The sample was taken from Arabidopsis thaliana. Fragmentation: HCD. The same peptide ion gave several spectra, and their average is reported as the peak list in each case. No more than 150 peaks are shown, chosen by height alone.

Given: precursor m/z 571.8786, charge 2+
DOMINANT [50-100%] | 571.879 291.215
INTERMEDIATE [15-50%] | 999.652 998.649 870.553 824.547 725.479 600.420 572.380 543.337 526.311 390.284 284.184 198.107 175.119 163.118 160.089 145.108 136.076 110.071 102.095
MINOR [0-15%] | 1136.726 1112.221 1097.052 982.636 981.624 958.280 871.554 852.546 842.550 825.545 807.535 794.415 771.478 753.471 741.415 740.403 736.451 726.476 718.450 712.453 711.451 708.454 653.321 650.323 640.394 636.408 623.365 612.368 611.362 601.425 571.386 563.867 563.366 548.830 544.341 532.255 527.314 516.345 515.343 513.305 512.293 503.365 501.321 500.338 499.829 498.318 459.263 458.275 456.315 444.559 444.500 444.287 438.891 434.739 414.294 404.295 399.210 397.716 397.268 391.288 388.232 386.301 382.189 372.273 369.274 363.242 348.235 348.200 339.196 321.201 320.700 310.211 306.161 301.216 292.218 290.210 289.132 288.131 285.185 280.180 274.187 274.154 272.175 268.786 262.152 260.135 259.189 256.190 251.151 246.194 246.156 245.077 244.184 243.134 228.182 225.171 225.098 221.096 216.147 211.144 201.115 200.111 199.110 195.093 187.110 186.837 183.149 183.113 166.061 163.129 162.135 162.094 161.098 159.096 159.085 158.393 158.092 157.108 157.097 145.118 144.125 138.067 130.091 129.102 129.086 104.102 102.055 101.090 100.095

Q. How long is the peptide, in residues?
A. Peptide length = 7 residues.

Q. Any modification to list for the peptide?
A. Yes, the peptide bears an iTRAQ 4-plex tag on the N-terminus and an iTRAQ 4-plex tag on K7.

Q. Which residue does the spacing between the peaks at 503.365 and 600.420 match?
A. Difference 97.055, in line with proline (P) (residue mass 97.053).

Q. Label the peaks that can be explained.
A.
291.215,y(1)
390.284,y(2)
503.365,y(3)
600.420,y(4)
842.550,y(6)
301.216,b(1)
414.294,b(2)
543.337,b(3)
640.394,b(4)
320.700,b(4)^2+
753.471,b(5)
852.546,b(6)
274.187,y(1)-NH3
372.273,y(2)-H2O
711.451,y(5)-H2O
824.547,y(6)-H2O
397.268,b(2)-NH3
526.311,b(3)-NH3
623.365,b(4)-NH3
736.451,b(5)-NH3
386.301,a(2)
515.343,a(3)
725.479,a(5)
563.366,precursor-NH3^2+
571.879,precursor^2+
310.211,int(PLV)
102.055,immonium E
145.108,tag ion
292.218,y(1) isotope
321.201,b(4)^2+ isotope
391.288,y(2) isotope
516.345,a(3) isotope
527.314,b(3)-NH3 isotope
544.341,b(3) isotope
563.867,precursor-NH3^2+ isotope
572.380,precursor^2+ isotope
601.425,y(4) isotope
712.453,y(5)-H2O isotope
726.476,a(5) isotope
825.545,y(6)-H2O isotope

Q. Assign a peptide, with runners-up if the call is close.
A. (+144.10)-RIEPLVK(+144.10) (high)

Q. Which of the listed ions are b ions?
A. b1, b2, b3, b4, b5 and b6.